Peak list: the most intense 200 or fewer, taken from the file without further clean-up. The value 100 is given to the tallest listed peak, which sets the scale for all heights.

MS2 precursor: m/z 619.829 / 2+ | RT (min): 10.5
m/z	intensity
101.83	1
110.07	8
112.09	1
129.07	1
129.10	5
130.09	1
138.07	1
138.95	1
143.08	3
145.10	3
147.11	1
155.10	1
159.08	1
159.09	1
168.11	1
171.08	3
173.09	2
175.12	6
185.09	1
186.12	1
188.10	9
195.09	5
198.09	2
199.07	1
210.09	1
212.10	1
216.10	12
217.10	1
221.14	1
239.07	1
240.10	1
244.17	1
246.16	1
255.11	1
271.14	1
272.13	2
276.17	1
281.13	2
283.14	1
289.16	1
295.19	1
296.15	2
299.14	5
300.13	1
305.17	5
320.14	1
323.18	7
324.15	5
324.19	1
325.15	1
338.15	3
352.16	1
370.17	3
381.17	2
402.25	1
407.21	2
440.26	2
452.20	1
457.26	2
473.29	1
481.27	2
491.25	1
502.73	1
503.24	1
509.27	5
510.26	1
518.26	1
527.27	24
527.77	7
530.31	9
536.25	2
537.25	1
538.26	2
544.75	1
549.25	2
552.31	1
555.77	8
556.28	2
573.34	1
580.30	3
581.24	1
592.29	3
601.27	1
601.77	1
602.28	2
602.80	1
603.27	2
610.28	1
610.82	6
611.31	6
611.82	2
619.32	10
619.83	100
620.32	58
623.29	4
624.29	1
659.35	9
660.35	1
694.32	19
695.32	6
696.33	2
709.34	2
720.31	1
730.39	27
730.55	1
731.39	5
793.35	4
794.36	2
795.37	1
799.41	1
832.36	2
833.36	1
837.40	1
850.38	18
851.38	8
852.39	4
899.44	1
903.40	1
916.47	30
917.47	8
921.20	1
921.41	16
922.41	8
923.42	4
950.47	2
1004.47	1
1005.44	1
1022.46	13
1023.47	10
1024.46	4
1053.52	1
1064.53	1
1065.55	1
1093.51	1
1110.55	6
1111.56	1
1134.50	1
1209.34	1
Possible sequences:
* KGHWAEGAINR (0.99)
Formula: C54H83N19O15
Theoretical neutral mass: 1237.6316 Da
Share of listed intensity explained: 51%
Protein: SLH domain-containing protein (GFC01_06525, A0A6N7IPE9)
Precursor neutral mass: 1237.643 Da
Peptide ends: one end was not made by the enzyme
Order not shown by the fragments: none
Assigned peaks: 175.12 is y1; 289.16 is y2; 402.25 is y3; 473.29 is y4; 530.31 is y5; 659.35 is y6; 730.39 is y7; 916.47 is y8; 1053.52 is y9; 527.27 is y9++; 1110.55 is y10; 555.77 is y10++; 186.12 is b2; 323.18 is b3; 509.27 is b4; 580.30 is b5; 709.34 is b6; 837.40 is b8; 1064.53 is b10; 272.13 is y2-NH3; 899.44 is y8-NH3; 518.26 is y9-H2O++; 1093.51 is y10-NH3; 168.11 is b2-H2O; 305.17 is b3-H2O; 491.25 is b4-H2O; 295.19 is a3; 481.27 is a4; 552.31 is a5; 610.82 is precursor-H2O++; 611.31 is precursor-NH3++; 619.83 is precursor++; 129.07 is GA internal; 195.09 is GH internal; 296.15 is HW-CO internal; 324.15 is HW internal; 381.17 is GHW internal; 110.07 is H immonium; 112.09 is R-NH3 immonium; 159.09 is W immonium; 324.19 is b3 M+1; 325.15 is HW internal M+1; 527.77 is y9++ M+1; 556.28 is y10++ M+1; 611.82 is precursor-NH3++ M+1; 660.35 is y6 M+1; 731.39 is y7 M+1; 917.47 is y8 M+1; 1111.56 is y10 M+1

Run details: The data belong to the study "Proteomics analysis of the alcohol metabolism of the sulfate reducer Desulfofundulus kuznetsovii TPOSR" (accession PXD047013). Sample source (organism): Desulfofundulus sp. TPOSR. Sample conditions: strain: TPOSR (DSM 110707); genome: GCF_011393055.1; material: cells; treatment: methanol (20 mM) as electron donor; time: mid-exponential phase. Peptides were generated by digestion with trypsin. Precursors were fragmented using HCD; instrument: Orbitrap Exploris 480.